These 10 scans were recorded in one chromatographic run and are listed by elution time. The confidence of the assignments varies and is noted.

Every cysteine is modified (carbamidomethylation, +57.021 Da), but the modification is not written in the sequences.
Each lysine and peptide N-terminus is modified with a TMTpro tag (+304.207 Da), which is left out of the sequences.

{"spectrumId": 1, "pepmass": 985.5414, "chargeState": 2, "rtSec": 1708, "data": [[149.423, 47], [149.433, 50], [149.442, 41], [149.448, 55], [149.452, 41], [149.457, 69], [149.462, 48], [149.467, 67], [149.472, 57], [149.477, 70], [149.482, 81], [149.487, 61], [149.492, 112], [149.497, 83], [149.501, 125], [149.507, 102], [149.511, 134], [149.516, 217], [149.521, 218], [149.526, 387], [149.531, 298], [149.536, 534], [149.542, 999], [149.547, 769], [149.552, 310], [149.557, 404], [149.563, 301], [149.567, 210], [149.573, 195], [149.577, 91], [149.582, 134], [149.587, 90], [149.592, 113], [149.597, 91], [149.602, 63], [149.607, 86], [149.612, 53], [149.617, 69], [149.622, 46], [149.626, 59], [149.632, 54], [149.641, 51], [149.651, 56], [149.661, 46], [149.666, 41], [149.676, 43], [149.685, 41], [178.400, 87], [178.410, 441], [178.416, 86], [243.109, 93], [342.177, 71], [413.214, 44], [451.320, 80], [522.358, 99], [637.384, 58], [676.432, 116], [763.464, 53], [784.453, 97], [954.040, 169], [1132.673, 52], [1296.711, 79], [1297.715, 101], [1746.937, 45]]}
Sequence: NIM[+15.9949]CPGLTSPGAK
Confidence in the match: 0.30
Fragment ions: y1 451.320 | y2 522.358 | y4 676.432 | y5 763.464

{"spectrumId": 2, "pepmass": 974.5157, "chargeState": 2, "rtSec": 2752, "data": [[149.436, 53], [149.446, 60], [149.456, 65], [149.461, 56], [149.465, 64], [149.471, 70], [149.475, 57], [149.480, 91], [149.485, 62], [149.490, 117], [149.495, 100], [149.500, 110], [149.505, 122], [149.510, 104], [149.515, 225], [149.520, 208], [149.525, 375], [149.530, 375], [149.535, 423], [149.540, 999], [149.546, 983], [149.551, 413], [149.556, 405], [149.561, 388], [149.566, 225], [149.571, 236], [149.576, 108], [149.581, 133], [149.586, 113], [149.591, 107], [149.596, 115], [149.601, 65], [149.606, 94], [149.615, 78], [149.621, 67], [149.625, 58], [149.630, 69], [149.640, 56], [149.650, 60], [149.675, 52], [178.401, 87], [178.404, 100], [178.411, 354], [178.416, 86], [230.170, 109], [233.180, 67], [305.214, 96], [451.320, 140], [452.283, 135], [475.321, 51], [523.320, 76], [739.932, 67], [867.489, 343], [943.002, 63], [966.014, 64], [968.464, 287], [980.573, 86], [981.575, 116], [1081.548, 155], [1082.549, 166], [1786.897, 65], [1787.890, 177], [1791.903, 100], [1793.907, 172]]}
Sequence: FASENDLPEW[+3.9949]K
Confidence in the match: 0.40
Fragment ions: intact tag 305.214 | y1 451.320 | b1 452.283 | b2 523.320 | y4 867.489 | prec-NH3(2+) 966.014 | b6 968.464 | y5 980.573 | b7 1081.548 | b7+i 1082.549

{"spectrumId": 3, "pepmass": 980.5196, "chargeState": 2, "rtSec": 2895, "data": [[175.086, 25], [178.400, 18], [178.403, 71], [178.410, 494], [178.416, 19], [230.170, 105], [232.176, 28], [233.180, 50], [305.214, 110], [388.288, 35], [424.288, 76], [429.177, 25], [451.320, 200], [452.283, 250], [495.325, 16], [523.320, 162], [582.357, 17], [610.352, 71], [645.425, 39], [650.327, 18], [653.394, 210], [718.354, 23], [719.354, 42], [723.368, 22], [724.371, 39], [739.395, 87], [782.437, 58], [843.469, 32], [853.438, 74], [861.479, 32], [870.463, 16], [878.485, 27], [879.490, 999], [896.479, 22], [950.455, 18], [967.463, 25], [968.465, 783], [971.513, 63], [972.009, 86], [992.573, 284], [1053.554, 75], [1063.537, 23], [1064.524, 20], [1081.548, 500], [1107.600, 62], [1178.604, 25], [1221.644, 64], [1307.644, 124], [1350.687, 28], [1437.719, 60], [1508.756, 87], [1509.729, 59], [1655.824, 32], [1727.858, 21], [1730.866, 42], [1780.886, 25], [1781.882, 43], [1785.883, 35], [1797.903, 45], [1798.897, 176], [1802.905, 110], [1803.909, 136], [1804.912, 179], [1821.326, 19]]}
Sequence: FASENDLPEW[+15.9949]K
Confidence in the match: 0.90
Fragment ions: intact tag 305.214 | a1 424.288 | internal-PEW[+15.9949] 429.177 | y1 451.320 | b1 452.283 | a2 495.325 | b2 523.320 | a3 582.357 | b3 610.352 | y2 653.394 | b4 739.395 | y3 782.437 | b5 853.438 | y4-H2O 861.479 | y4 879.490 | b6-H2O 950.455 | b6 968.465 | prec-H2O(2+) 971.513 | prec-NH3(2+) 972.009 | y5 992.573 | a7 1053.554 | b7-H2O 1063.537 | b7-NH3 1064.524 | b7 1081.548 | y6 1107.600 | b8 1178.604 | y7 1221.644 | b9 1307.644 | y8 1350.687 | y9 1437.719 | y10 1508.756 | b10 1509.729

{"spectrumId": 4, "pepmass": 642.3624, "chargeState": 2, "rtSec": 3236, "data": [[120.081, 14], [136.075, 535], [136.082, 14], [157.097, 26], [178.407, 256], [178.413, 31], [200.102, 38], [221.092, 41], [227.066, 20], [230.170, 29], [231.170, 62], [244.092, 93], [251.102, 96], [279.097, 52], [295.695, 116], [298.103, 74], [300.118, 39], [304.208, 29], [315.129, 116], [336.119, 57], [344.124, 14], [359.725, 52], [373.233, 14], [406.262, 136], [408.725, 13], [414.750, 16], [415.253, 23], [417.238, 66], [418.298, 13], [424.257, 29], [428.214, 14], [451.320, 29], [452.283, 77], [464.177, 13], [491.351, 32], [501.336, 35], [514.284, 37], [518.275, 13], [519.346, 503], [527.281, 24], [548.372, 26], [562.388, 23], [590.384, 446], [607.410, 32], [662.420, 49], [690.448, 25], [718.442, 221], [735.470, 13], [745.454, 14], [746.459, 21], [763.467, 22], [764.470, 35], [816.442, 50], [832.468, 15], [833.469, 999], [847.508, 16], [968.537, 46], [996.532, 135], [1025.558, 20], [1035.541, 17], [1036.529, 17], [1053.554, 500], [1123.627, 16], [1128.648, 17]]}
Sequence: TIAQDYGVL
Confidence in the match: 0.99
Fragment ions: Imm-Y 136.075 | internal-GV 157.097 | internal-AQ 200.102 | internal-YG 221.092 | y2 231.170 | internal-QD 244.092 | internal-DY-CO 251.102 | internal-DY 279.097 | internal-AQD 315.129 | internal-DYG 336.119 | b1 406.262 | internal-IAQD 428.214 | internal-QDYG 464.177 | a2 491.351 | b2-H2O 501.336 | b2 519.346 | a3 562.388 | b3 590.384 | a4 690.448 | b4 718.442 | b5-NH3 816.442 | b5 833.469 | a6 968.537 | b6 996.532 | a7 1025.558 | b7-H2O 1035.541 | b7-NH3 1036.529 | b7 1053.554

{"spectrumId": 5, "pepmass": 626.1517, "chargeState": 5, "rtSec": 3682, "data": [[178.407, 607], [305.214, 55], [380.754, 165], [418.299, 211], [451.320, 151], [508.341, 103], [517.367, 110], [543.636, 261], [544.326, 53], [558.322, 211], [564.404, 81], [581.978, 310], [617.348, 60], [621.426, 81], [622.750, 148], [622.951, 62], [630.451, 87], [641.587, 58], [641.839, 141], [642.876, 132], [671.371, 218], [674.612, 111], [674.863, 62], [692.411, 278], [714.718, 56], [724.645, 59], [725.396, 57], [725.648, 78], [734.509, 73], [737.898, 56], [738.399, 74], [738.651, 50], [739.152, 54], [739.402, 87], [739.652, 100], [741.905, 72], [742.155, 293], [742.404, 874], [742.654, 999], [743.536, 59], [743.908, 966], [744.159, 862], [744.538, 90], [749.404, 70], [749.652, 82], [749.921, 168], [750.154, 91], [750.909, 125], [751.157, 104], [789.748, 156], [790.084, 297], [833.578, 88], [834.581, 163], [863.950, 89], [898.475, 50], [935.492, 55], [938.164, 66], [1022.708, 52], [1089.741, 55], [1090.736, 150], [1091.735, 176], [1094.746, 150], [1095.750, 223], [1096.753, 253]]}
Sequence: IVSRPEELREDDVGTGAGLLEIK with a sodium ion in place of a proton (+21.982 Da) (unlocalised)
Confidence in the match: 0.40
Fragment ions: intact tag 305.214 | b4(2+) 380.754 | b1 418.299 | y1 451.320 | b2 517.367 | b11(3+) 543.636 | b7(2+) 558.322 | y2 564.404 | b12(3+) 581.978 | prec-NH3(5+) 622.750 | prec-NH3(5+)+i 622.951 | y10(2+) 642.876 | y16(3+) 671.371 | y11(2+) 692.411 | y12(2+) 749.921 | y19(3+) 789.748 | y19(3+)+i 790.084 | b12-NH3(2+) 863.950

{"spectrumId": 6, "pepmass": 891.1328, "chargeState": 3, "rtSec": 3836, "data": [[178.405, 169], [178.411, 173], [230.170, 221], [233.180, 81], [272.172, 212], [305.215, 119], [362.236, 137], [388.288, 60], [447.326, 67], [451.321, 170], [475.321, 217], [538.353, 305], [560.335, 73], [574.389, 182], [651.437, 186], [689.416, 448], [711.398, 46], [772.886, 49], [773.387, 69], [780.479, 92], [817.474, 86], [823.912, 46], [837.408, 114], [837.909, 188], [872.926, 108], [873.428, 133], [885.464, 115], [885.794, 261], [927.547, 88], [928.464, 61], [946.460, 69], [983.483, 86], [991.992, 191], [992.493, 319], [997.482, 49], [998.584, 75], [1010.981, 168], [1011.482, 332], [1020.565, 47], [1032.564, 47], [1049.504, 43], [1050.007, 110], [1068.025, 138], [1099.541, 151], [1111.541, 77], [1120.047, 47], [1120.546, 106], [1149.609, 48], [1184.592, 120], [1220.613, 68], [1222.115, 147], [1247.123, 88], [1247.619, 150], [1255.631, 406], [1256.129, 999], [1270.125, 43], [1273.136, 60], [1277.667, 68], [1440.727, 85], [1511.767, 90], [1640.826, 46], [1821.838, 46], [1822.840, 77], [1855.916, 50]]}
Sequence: GIVDQSQQAYQEAFEISK, carrying a sodium ion in place of a proton (+21.982 Da) at an undetermined site
Confidence in the match: 0.90
Fragment ions: intact tag 305.215 | b1 362.236 | a2 447.326 | y1 451.321 | b2 475.321 | y2 538.353 | b3 574.389 | y3 651.437 | b4 689.416 | y4 780.479 | b5 817.474 | prec-NH3(3+) 885.464 | prec-NH3(3+)+i 885.794 | y5 927.547 | y14-NH3(2+) 983.483 | y14(2+) 991.992 | y14(2+)+i 992.493 | y6 998.584 | b7 1032.564 | y15(2+) 1049.504 | y7 1149.609 | y8 1277.667 | y9 1440.727 | y10 1511.767

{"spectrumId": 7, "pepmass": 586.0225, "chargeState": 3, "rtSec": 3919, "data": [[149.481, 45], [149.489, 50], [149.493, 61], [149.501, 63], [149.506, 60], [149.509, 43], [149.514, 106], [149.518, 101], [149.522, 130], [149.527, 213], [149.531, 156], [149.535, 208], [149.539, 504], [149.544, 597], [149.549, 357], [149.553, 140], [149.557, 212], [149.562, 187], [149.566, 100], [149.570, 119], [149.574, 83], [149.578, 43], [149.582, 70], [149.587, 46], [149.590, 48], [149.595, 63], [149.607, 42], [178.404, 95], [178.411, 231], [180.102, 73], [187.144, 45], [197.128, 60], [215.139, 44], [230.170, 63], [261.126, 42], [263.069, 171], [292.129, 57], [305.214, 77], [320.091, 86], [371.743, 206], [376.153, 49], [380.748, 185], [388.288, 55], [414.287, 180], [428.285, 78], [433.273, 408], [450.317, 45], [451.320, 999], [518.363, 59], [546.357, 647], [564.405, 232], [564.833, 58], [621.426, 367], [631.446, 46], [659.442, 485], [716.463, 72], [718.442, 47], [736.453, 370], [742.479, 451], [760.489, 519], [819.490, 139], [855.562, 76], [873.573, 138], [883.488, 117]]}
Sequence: QLLTLM[+15.9949]DGLK
Confidence in the match: 0.99
Fragment ions: internal-LT-CO 187.144 | internal-LT-H2O 197.128 | internal-LT 215.139 | internal-LM[+15.9949] 261.126 | internal-M[+15.9949]D 263.069 | intact tag 305.214 | internal-M[+15.9949]DG 320.091 | internal-LM[+15.9949]D 376.153 | b1 433.273 | y1 451.320 | a2 518.363 | b2 546.357 | y2 564.405 | y3 621.426 | a3 631.446 | b3 659.442 | y4-H2O 718.442 | y4 736.453 | b4-H2O 742.479 | b4 760.489 | y5-CH4SO 819.490 | b5-H2O 855.562 | b5 873.573 | y5 883.488

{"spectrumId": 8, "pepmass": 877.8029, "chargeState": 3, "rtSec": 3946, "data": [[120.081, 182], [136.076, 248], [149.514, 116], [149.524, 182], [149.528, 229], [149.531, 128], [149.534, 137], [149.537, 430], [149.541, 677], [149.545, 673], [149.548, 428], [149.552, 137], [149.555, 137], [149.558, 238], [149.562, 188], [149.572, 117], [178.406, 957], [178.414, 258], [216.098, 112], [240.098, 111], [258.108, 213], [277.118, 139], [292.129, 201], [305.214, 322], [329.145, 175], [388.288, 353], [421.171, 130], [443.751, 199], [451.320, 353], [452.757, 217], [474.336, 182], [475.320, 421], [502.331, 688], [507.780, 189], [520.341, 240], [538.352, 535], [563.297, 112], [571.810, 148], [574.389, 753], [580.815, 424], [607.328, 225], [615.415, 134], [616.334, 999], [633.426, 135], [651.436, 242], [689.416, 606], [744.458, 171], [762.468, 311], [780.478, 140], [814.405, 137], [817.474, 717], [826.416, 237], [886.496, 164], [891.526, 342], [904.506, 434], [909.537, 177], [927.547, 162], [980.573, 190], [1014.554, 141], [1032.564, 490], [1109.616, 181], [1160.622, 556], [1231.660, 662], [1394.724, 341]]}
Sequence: no peptide assigned

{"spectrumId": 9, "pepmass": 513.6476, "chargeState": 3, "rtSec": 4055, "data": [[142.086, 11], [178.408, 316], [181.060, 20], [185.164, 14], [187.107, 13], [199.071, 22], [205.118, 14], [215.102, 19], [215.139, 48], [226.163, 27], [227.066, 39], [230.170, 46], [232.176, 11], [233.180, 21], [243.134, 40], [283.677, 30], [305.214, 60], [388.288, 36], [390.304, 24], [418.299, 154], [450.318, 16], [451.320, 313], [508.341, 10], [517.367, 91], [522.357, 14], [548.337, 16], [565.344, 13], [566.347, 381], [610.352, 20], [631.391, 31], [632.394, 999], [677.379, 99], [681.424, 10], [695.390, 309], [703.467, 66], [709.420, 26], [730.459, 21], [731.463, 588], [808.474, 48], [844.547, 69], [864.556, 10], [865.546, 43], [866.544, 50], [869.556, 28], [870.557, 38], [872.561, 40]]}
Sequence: LVDVLEDK
Confidence in the match: 0.50
Alternatives: LVDVIEDK (prob. 0.50)
The I/L forms fit the peaks equally well.
Fragment ions (best match): internal-VD-CO 187.107 | internal-VD 215.102 | internal-LE-CO 215.139 | y1(2+) 226.163 | internal-LE 243.134 | y2(2+) 283.677 | intact tag 305.214 | a1 390.304 | b1 418.299 | y1 451.320 | b2 517.367 | y2-H2O 548.337 | y2 566.347 | b3 632.394 | y3-H2O 677.379 | y3 695.390 | a4 703.467 | b4 731.463 | y4 808.474 | b5 844.547

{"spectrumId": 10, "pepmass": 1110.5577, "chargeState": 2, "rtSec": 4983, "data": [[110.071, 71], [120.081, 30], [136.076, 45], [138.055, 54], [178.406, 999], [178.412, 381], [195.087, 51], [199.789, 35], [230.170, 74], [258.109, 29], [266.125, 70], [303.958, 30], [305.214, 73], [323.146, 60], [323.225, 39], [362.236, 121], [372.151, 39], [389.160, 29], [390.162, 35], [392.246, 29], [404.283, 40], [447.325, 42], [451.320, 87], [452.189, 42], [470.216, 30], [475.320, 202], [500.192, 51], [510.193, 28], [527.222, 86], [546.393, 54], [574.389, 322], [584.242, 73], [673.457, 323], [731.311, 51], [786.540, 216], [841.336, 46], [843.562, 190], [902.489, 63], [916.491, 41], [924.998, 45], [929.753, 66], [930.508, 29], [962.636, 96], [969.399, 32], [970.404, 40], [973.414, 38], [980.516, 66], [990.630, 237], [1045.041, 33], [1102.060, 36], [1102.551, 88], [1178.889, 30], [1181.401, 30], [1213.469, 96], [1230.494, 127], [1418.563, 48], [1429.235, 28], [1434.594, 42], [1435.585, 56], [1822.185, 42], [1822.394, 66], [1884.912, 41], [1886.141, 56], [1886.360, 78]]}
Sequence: GLVVLGFPCNQFGHQEN
Confidence in the match: 0.90
Fragment ions: Imm-H 110.071 | Imm-F 120.081 | internal-GH 195.087 | internal-QE 258.109 | internal-HQ 266.125 | intact tag 305.214 | internal-GHQ 323.146 | b1 362.236 | y3-H2O 372.151 | y3 390.162 | a2 447.325 | internal-GHQE 452.189 | internal-QFGH 470.216 | b2 475.320 | internal-PCNQ 500.192 | y4-NH3 510.193 | y4 527.222 | a3 546.393 | b3 574.389 | y5 584.242 | b4 673.457 | y6 731.311 | b5 786.540 | b6 843.562 | a7 962.636 | y8 973.414 | b7 990.630 | prec-NH3(2+) 1102.060 | y10-NH3 1213.469 | y10 1230.494 | y12 1434.594 | y12+i 1435.585

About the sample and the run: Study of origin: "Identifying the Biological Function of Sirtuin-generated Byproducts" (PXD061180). The sample was taken from Homo sapiens. Experimental condition: strain: HCT116; material: cell lysate; extract: soluble fraction after 48-58 °C heat gradient; multiplexed treatments: water control, O-acetyl-ADP-ribose, ADP-ribose, nicotinamide, NAD, AMP (1 mM each). Digestion enzyme: trypsin. Fragmentation: HCD; instrument: Orbitrap Fusion Lumos.